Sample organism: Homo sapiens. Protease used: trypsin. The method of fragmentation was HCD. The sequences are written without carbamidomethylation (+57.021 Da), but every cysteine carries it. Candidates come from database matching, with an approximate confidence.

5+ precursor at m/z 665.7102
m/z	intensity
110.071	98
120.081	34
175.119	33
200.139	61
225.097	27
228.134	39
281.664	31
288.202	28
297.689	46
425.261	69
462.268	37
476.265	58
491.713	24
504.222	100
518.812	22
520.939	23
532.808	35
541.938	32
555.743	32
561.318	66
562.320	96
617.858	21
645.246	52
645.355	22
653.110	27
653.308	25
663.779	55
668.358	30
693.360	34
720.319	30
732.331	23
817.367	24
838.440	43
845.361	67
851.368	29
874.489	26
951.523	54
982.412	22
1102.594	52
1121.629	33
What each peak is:
- 175.119: y1 +R
- 288.202: y2 +L
- 425.261: y3 +H
- 562.320: y4 +H
- 281.664: y4^2
- 693.360: y5 +M
- 541.938: y12^3
- 645.246: b5
- 845.361: b7 +SL
- 982.412: b8 +H
- 491.713: b8^2
- 555.743: b9^2 +Q
- 663.779: b11^2 +TD
- 720.319: b12^2 +L
- 851.368: b14^2 +FD
- 817.367: a7
- 225.097: int(SH)
- 110.071: imm H
- 120.081: imm F
Candidate: ERDEDSLHQTDLFDSHM[+15.9949]LWFLMHHLR
Probability: 0.85
Formula: C146H214N42O44S2
Theoretical neutral mass: 3323.5241 Da
Mass error: -2.8 ppm
Intensity explained: 49%
Backbone bonds with an ion: 12 of 25
From protein: DDB1- and CUL4-associated factor 8 (DCAF8, Q5TAQ9)
Protein positions: 528-553
Organism: Homo sapiens
Precursor neutral mass: 3323.515 Da
Stretches of unproven order: E1-D5, S6-L7, T10-D11, F13-D14, S15-L21